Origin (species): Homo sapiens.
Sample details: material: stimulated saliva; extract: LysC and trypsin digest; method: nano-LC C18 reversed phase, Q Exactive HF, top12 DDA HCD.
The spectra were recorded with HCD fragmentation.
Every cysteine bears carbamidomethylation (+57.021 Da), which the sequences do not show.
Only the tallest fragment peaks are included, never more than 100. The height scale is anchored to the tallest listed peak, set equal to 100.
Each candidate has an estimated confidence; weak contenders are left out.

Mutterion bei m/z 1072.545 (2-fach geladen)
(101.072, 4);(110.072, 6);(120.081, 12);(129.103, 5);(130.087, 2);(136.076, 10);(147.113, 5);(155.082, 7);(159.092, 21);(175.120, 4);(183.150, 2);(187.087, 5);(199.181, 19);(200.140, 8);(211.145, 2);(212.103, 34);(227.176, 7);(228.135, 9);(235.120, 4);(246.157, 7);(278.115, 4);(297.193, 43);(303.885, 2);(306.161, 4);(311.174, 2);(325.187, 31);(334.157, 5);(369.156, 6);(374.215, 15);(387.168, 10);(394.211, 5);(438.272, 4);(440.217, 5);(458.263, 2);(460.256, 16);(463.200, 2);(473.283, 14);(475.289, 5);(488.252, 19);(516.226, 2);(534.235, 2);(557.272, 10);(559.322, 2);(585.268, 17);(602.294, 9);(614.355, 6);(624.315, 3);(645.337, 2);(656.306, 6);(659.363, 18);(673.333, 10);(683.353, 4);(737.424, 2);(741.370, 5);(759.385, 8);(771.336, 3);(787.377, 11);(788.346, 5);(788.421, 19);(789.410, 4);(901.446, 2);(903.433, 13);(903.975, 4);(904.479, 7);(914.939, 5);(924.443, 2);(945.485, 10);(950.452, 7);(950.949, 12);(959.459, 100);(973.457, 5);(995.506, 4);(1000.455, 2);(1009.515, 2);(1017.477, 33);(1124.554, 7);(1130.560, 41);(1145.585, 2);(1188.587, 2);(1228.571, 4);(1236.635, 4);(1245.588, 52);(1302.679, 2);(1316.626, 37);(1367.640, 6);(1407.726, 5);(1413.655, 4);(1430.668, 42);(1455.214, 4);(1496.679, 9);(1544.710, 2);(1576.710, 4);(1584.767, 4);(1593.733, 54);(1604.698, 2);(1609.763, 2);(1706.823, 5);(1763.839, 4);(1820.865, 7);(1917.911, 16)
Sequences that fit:
  IIPGGIYNADLNDEWVQRA: 0.99
Modified residues: none
Elemental formula: C96H146N26O30
Intensity explained: 66%
Bond coverage: 15 of 18
Neutral mass: 2143.075 Da
Fragment ions: immonium Q (101.072) | immonium Y (136.076) | PG internal (155.082) | immonium W (159.092) | IP-CO internal (183.150) | a2+ (199.181) | LN-CO internal (200.140) | IP internal (211.145) | PGG internal (212.103) | b2+ (227.176) | LN internal (228.135) | y2+ (246.157) | YN internal (278.115) | IPGG internal (325.187) | y3+ (374.215) | b5+ (438.272) | y4+ (473.283) | PGGIY internal (488.252) | y9-NH3++ (557.272) | PGGIYN internal (602.294) | y5+ (659.363) | y7+ (903.433) | y17-H2O++ (950.452) | y17-NH3++ (950.949) | y17++ (959.459) | y8-NH3+ (1000.455) | y8+ (1017.477) | y9+ (1130.560) | y10-NH3+ (1228.571) | y10+ (1245.588) | y11+ (1316.626) | y12+ (1430.668) | y13-NH3+ (1576.710) | y13+ (1593.733) | y14+ (1706.823) | y15+ (1763.839) | y16+ (1820.865) | y17+ (1917.911)